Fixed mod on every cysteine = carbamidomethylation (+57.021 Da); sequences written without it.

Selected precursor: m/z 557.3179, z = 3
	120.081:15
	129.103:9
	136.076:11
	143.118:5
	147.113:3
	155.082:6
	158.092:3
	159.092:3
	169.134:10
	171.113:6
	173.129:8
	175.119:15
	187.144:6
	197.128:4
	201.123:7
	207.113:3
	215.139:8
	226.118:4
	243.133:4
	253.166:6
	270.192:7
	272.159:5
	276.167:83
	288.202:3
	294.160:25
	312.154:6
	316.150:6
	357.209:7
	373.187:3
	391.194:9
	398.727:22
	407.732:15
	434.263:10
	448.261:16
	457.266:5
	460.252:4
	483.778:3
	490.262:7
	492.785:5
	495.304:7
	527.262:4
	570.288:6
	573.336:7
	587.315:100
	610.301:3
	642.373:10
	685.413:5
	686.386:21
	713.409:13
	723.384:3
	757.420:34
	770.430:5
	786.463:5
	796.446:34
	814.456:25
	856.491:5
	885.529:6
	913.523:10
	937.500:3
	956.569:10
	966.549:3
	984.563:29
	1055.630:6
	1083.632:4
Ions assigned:
- y5, 587.315
- y2, 276.167
- b8-H2O, 796.446
- y7, 757.420
- b10, 984.563
- y5²⁺, 294.160
- b8, 814.456
- b8-H2O²⁺, 398.727
- y6, 686.386
- b9-H2O²⁺, 448.261
- F immonium, 120.081
- y1, 175.119
- b8²⁺, 407.732
- b7, 713.409
- internal-VP-CO, 169.134
- b9, 913.523
- b6, 642.373
- a10, 956.569
- y3, 391.194
- internal-TV-CO, 173.129
- b2, 270.192
- y4, 490.262
- internal-TV, 201.123
- b7²⁺, 357.209
- b5, 495.304
- a11, 1055.630
- internal-VDT, 316.150
- internal-PVD, 312.154
- a9, 885.529
- b2-NH3, 253.166
- y5-NH3, 570.288
- internal-VA, 171.113
- internal-PG, 155.082
- b9²⁺, 457.266
- a7, 685.413
- internal-ATV, 272.159
- y8, 856.491
- a8, 786.463
- internal-VA-CO, 143.118
- b10²⁺, 492.785
- b11, 1083.632
- internal-PGA, 226.118
- internal-VP, 197.128
- y1-NH3, 158.092
- b10-H2O, 966.549
- b10-H2O²⁺, 483.778
- y3-H2O, 373.187
Candidate: LRPGAFATVAVPVDTR
Est. probability: 99%
Chemical formula: C75H124N22O21
Monoisotopic mass: 1668.9311 Da
Mass error: +0.4 ppm
Cleavages seen: 12 of 15
Source protein: Efflux transporter, RND family, MFP subunit (MXAN_3904, Q1D5I9)
Protein positions: 281-296
Organism: Myxococcus xanthus

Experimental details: The sample was obtained from Myxococcus xanthus DK 1622. Experimental condition: strain: DK1622 derivative. Protease used: trypsin. What were the spectra measured on? Q Exactive.